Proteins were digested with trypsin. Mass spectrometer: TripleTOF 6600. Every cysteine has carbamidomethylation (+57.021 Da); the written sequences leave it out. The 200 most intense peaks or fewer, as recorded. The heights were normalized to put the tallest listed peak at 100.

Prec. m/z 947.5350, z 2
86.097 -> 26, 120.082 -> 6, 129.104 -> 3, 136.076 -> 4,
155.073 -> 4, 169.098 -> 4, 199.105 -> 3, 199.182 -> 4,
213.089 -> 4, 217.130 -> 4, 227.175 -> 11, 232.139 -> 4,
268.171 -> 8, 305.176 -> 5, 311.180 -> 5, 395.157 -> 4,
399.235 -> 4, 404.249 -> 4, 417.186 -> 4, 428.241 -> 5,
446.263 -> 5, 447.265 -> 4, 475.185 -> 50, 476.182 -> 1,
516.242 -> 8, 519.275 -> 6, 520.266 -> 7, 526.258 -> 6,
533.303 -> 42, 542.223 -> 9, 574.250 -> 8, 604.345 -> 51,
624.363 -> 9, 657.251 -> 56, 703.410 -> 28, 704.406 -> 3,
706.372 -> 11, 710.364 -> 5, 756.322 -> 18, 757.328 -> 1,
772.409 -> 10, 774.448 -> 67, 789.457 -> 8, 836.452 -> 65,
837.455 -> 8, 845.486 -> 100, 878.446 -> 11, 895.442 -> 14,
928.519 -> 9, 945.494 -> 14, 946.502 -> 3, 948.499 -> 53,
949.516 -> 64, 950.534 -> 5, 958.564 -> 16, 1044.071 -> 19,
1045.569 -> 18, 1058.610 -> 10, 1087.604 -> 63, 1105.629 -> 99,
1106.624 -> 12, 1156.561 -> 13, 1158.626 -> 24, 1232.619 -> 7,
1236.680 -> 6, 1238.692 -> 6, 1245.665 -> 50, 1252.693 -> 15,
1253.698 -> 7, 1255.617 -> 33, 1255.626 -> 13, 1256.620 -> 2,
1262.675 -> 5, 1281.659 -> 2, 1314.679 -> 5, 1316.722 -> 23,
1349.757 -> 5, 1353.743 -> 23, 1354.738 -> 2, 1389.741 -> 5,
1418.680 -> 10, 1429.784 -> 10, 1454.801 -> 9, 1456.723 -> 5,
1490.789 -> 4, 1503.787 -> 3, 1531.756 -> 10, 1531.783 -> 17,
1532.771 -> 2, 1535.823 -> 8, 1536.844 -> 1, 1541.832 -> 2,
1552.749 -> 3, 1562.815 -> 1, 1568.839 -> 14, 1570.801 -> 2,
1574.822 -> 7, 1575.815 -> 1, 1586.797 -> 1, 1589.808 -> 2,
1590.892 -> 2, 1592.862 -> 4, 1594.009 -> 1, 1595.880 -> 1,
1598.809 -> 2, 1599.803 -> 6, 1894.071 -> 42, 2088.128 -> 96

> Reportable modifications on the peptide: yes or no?
No.

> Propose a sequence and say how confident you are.
LLVNTTFGVLGFIDVGTK
ID confidence: very strong

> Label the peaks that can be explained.
86.097 immonium L/I, 120.082 immonium F, 199.182 a2, 227.175 b2, 404.249 y4, 519.275 y5, 624.363 b6-H2O, 772.409 b7-NH3, 789.457 b7, 836.452 y8, 837.455 y8 M+1, 928.519 b9-NH3, 1058.610 b10, 1087.604 y11-H2O, 1105.629 y11, 1106.624 y11 M+1, 1245.665 b12-NH3, 1252.693 y12, 1253.698 y12 M+1, 1353.743 y13, 1354.738 y13 M+1, 1454.801 y14, 1568.839 y15, 1894.071 precursor

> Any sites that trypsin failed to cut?
Missed sites: 0.

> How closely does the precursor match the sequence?
The deviation from the calculated m/z of 947.5379 is -3.0 ppm.

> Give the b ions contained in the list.
b2, b7 and b10.